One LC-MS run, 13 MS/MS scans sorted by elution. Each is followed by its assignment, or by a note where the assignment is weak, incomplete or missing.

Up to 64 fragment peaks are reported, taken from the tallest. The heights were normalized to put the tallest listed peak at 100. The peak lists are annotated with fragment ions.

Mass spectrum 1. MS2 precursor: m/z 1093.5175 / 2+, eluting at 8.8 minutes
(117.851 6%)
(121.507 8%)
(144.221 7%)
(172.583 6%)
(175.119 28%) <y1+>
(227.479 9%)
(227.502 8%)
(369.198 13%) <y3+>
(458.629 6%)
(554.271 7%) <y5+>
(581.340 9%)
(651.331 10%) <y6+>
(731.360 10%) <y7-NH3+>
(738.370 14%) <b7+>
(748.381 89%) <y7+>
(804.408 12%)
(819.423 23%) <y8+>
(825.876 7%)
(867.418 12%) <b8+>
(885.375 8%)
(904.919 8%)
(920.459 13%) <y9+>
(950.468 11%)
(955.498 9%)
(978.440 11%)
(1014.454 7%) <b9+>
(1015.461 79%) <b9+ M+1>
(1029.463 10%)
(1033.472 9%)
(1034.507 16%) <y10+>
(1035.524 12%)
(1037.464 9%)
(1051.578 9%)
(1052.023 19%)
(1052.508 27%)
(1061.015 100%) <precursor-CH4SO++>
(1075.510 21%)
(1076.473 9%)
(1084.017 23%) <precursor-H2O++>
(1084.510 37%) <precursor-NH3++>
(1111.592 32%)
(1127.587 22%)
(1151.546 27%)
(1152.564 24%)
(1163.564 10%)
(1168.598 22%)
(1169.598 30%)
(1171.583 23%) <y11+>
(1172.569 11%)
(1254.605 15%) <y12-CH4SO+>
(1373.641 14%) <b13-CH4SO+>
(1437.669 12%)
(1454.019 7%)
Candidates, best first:
1. LTVASHEEM(ox)HNTAPPGQGHR via the M+1 peak: high
Chemical formula: C90H141N31O31S
Observed mass: 2185.020 Da (M+1 peak)

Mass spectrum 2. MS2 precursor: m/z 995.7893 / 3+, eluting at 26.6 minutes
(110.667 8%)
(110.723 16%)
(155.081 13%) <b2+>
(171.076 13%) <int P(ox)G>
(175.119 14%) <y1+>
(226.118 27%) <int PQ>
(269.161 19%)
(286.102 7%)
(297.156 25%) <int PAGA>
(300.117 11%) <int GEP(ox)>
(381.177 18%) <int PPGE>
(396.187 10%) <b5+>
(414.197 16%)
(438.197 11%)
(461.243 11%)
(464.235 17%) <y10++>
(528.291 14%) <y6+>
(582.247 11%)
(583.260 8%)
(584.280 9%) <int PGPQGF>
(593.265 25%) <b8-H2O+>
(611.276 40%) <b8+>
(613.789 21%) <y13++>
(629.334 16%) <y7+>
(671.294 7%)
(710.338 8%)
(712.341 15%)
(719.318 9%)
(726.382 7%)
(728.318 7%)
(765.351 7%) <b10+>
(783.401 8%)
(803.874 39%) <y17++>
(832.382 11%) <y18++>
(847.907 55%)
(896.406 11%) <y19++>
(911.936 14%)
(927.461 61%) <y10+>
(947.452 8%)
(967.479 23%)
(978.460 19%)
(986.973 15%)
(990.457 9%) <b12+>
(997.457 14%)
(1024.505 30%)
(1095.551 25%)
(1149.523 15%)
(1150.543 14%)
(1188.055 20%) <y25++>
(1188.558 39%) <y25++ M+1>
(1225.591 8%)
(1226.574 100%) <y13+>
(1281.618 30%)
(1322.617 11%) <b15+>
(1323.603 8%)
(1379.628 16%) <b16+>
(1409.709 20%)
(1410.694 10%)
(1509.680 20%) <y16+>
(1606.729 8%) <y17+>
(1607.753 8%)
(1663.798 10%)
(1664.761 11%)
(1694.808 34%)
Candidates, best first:
1. GPP(ox)GASGAPGPQGFQGPPGEP(ox)GEP(ox)GQTGPAGAR: very low
Observed mass: 2984.346 Da

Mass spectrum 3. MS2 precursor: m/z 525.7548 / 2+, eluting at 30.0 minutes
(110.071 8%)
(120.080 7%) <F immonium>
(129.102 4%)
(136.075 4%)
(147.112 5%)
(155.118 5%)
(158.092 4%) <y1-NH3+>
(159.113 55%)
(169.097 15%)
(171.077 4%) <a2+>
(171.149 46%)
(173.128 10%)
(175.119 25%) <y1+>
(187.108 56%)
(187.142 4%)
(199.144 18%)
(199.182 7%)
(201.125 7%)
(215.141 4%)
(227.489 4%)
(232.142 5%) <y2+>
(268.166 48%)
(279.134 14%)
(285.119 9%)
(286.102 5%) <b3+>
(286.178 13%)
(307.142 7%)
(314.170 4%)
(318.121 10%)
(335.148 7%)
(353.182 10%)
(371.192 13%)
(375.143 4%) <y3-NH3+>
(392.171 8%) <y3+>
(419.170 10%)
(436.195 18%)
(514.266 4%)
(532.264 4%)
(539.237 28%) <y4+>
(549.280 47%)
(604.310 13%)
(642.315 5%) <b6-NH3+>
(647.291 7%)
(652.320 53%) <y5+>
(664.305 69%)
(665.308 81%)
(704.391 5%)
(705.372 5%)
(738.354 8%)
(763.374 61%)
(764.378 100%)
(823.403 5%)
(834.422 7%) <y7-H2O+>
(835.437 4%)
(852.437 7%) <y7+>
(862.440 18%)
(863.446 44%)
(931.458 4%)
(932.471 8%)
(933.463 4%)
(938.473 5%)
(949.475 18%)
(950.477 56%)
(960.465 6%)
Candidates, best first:
1. TN(-nh3)SILFC(cam)GR: medium
Observed mass: 1049.495 Da

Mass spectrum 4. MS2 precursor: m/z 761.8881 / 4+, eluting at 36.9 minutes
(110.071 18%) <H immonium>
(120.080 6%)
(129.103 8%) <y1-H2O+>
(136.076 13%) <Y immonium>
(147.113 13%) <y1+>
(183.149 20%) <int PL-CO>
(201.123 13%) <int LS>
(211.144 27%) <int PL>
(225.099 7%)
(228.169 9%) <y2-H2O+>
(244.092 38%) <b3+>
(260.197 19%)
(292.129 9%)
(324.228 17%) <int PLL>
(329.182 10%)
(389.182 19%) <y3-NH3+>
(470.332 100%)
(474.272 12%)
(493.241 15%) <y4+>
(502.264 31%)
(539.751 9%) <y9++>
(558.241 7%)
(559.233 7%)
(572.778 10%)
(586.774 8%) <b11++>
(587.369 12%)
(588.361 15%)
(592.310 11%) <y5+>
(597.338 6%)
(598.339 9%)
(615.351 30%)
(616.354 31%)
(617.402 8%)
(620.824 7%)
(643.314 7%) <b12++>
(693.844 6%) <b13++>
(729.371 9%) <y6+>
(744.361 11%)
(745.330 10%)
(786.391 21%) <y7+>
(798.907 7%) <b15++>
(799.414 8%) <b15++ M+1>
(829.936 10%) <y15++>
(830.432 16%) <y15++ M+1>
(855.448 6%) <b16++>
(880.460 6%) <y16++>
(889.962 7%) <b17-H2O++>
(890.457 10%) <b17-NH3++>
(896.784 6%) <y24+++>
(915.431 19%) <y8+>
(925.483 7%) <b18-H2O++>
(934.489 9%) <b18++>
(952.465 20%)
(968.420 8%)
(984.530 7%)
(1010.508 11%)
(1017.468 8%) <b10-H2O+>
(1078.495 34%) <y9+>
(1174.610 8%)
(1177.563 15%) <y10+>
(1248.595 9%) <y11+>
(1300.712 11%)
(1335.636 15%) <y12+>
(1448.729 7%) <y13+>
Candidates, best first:
1. GADINAP(ox)DKHHITPLLSAVYEGHVSC(cam)VK: low
Observed mass: 3043.523 Da

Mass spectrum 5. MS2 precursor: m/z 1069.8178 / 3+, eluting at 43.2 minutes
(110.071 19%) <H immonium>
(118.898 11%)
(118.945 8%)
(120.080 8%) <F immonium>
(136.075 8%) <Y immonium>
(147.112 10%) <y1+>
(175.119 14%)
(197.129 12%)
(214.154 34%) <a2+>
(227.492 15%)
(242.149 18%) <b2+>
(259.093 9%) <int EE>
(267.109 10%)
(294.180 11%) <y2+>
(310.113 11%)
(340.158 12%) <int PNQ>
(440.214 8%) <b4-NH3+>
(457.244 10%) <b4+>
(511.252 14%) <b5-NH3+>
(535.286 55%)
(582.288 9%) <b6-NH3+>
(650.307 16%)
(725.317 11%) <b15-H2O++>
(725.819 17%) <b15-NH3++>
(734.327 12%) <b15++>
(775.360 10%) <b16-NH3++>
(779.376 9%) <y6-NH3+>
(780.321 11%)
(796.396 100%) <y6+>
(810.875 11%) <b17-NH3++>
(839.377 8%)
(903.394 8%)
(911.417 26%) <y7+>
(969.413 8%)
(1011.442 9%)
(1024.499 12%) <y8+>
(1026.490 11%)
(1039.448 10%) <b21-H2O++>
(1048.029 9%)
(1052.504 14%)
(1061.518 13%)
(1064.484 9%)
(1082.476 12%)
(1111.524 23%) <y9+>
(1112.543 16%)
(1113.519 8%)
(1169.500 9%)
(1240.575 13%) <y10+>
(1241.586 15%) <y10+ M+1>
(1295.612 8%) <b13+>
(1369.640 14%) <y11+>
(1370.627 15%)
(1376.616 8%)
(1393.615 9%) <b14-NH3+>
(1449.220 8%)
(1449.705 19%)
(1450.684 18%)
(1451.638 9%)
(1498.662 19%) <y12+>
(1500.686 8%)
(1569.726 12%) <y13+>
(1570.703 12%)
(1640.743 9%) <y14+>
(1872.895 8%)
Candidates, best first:
1. QLSQAAASNHSAEDGVAAEEESLDPNQYFK via the M+1 peak: medium
2. QLSQ(deam)AAASNHSAEDGVAAEEESLDPNQYFK: very low
Observed mass: 3206.432 Da (M+1 peak)

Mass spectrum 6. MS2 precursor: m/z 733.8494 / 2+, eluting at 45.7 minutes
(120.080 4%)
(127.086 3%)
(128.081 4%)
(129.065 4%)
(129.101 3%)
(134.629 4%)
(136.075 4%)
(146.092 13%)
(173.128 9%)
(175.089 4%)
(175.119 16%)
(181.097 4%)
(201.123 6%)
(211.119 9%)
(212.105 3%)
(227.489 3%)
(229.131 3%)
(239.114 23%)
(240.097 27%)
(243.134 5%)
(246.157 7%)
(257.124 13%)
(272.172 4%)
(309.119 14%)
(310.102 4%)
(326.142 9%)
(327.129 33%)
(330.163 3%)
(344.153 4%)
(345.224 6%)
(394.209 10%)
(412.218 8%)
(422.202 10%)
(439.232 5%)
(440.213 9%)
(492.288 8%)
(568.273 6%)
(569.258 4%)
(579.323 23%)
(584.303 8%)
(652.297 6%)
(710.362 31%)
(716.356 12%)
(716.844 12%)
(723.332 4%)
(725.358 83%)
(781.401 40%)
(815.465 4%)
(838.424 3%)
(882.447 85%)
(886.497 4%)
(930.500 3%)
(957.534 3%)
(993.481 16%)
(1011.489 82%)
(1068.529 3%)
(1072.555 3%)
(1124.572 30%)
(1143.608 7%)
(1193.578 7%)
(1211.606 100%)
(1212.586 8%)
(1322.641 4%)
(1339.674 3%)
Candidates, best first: no confident match
Observed mass: 1465.684 Da

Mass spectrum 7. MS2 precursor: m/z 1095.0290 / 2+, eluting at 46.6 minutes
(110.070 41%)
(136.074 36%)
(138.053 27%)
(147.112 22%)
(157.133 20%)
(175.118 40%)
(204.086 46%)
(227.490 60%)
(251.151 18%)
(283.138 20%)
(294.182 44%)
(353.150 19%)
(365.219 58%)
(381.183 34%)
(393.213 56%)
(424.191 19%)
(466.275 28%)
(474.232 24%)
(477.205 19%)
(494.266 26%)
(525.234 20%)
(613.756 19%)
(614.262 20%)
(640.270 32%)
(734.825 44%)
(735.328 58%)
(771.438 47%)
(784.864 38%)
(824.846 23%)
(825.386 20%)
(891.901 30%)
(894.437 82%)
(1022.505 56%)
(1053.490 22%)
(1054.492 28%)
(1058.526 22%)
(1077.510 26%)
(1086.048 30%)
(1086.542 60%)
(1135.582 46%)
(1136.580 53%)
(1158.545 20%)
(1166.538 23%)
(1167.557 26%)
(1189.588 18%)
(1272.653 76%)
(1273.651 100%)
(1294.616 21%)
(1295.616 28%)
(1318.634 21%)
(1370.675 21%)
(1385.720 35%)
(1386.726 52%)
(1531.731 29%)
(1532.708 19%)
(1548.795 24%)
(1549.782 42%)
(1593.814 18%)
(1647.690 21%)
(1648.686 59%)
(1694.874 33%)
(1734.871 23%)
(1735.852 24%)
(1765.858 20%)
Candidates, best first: unidentified
Observed mass: 2188.043 Da

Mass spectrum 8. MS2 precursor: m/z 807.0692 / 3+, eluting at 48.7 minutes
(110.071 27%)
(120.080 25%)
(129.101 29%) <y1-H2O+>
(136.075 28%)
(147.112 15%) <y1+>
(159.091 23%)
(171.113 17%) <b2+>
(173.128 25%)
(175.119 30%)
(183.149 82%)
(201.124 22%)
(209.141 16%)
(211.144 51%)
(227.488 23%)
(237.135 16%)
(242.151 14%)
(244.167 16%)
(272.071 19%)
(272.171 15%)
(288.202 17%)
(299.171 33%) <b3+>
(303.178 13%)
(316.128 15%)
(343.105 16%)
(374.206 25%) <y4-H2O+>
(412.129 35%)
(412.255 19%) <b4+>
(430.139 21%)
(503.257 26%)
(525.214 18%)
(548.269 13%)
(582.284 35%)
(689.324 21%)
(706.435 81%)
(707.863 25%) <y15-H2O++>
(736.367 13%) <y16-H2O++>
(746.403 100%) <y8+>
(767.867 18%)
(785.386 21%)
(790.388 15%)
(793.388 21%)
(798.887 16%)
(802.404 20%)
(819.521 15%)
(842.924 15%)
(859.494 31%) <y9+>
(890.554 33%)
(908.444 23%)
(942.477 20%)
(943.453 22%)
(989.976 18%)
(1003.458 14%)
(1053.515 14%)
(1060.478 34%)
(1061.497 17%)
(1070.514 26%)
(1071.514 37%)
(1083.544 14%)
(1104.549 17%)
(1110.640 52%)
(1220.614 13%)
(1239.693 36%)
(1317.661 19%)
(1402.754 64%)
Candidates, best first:
1. AVQLMQQMGNSN(deam)GSILPSGLSASK: low
2. AVQLMQQMGN(deam)SNGSILPSGLSASK: very low
Observed mass: 2418.186 Da

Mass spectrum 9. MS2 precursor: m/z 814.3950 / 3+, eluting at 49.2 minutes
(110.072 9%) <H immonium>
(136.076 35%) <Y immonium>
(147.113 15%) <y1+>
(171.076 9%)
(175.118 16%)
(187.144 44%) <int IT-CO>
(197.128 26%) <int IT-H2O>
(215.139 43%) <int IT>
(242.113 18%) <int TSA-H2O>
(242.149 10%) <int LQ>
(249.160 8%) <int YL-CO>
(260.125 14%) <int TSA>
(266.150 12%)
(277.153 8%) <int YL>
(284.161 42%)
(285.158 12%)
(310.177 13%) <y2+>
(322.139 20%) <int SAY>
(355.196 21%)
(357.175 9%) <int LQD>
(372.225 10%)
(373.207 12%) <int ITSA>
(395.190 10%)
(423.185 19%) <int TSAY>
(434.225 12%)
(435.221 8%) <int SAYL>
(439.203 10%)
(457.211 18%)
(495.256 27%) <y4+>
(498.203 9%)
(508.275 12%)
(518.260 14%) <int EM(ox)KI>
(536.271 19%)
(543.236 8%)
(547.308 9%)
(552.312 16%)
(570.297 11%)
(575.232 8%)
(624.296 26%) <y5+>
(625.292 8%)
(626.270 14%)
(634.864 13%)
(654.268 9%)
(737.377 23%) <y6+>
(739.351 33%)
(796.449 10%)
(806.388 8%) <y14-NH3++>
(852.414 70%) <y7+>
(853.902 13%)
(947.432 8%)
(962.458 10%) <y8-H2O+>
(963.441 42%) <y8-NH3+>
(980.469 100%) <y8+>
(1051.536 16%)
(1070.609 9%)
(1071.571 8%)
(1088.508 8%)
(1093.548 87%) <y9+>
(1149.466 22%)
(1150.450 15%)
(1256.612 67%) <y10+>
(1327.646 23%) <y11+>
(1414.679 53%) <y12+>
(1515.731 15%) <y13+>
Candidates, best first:
1. GNPHEM(ox)KITSAYLQDIENAYK via the M+3 peak: medium
2. GNP(ox)HEMKITSAYLQDIENAYK via the M+3 peak: very low
Observed mass: 2440.163 Da (M+3 peak)

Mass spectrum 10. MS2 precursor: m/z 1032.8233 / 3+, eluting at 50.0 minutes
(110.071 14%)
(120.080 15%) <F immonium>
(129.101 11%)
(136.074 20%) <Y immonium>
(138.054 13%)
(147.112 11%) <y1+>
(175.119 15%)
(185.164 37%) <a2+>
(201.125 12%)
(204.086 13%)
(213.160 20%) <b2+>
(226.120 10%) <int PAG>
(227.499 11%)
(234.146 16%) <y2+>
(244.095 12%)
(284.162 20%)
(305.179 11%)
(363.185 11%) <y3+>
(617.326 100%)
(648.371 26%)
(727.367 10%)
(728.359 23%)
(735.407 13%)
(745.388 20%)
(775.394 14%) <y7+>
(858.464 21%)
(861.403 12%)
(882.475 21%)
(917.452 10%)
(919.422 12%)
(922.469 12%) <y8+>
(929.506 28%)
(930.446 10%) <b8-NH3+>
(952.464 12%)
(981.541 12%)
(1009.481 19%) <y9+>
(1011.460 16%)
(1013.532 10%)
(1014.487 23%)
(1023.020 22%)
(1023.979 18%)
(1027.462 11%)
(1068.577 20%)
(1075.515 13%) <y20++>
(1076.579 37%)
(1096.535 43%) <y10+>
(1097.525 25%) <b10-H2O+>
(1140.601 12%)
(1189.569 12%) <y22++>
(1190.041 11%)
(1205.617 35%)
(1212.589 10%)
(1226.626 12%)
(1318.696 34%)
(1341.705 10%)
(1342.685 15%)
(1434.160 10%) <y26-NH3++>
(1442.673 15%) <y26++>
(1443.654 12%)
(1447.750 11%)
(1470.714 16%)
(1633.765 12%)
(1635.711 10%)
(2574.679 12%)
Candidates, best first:
1. VITNQYNNPAGLYSSENISSFNNALESK, carrying a sodium ion in place of a proton (+21.982 Da) at an undetermined site: low
Observed mass: 3095.448 Da

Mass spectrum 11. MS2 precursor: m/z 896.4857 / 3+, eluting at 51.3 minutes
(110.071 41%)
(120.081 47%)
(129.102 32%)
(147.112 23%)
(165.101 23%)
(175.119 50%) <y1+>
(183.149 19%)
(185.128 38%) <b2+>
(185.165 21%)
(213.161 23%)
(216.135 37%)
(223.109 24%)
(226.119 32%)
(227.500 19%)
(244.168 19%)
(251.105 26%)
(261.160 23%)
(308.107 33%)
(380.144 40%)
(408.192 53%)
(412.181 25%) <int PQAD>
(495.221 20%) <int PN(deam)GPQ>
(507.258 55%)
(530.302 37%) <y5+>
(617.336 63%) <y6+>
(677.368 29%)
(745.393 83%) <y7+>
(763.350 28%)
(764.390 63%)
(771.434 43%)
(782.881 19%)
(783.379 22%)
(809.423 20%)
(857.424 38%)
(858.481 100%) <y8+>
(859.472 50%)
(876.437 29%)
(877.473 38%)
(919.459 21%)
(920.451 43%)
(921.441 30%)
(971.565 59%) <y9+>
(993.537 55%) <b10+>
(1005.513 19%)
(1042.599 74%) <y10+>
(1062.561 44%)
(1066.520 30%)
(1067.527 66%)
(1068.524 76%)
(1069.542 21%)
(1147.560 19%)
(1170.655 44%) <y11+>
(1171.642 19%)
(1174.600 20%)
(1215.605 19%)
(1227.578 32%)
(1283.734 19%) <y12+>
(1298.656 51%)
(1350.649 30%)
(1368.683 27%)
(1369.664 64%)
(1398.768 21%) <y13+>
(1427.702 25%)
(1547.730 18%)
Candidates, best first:
1. IAVSKPN(deam)GPQPQADLQALLQSGAQVR: medium
Observed mass: 2686.435 Da

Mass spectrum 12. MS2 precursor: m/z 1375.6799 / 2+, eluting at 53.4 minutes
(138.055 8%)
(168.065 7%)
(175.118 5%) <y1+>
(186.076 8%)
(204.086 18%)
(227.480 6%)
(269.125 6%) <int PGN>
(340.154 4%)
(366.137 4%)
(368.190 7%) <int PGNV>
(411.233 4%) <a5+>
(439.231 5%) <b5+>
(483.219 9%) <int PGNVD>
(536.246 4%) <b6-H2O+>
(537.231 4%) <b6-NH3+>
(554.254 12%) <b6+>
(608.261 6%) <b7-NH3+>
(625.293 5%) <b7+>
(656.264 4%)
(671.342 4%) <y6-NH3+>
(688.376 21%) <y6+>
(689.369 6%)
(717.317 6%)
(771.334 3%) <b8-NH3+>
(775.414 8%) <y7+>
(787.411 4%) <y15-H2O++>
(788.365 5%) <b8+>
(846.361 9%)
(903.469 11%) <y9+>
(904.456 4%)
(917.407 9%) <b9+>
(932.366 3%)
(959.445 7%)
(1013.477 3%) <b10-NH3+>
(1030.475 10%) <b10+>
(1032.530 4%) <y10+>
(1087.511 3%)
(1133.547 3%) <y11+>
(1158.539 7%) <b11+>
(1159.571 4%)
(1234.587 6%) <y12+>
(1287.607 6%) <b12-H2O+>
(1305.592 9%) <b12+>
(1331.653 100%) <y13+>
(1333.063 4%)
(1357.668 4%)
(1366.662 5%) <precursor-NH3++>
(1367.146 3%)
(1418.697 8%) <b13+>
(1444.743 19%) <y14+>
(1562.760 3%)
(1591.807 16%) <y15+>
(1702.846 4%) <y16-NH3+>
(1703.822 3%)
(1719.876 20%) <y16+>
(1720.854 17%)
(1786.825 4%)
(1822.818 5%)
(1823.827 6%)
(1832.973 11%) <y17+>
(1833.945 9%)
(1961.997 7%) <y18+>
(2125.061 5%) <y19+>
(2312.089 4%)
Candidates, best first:
1. APGNVDAYEIQFIPTTEGASPPFTAR via the M+1 peak: high
Chemical formula: C124H185N31O40
Observed mass: 2749.345 Da (M+1 peak)

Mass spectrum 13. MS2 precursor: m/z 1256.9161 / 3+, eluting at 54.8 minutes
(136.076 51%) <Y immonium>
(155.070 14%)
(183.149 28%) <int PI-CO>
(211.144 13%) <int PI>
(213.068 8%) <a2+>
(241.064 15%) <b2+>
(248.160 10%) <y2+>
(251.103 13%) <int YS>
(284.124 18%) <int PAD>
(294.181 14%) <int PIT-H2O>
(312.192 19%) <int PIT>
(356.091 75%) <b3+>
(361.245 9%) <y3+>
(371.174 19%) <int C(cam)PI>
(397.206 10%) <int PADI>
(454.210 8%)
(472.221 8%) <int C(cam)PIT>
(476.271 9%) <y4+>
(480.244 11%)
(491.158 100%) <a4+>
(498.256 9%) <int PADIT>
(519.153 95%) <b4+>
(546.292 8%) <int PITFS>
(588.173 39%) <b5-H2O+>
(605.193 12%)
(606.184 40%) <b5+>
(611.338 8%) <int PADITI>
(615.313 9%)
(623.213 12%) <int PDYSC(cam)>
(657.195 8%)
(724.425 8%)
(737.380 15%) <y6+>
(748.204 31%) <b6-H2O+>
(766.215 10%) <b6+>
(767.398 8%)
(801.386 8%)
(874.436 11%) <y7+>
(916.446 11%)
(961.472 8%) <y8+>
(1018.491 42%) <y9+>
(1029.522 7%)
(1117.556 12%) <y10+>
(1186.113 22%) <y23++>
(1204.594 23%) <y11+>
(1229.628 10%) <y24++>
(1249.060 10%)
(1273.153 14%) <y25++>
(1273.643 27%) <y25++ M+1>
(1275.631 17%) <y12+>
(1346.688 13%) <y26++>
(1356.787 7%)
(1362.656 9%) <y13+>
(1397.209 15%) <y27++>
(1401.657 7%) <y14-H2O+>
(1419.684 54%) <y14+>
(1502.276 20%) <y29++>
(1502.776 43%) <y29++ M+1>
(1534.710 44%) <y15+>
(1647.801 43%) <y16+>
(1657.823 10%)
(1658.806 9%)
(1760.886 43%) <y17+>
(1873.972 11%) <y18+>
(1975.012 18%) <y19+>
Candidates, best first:
1. C(pyrocam)PDYSC(cam)PITFSSPADITILLDGSASVGSHNFDITK: medium
Observed mass: 3767.726 Da

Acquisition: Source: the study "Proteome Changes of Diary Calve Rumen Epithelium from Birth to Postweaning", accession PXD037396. The biological material was derived from Bos taurus. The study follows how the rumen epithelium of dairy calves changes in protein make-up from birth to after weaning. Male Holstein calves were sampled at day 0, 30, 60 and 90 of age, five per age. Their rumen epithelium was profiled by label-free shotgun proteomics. Sample details: strain: Holstein; material: rumen epithelium. The enzyme used for digestion was trypsin. Acquisition details: instrument Q Exactive HF, fragmentation HCD.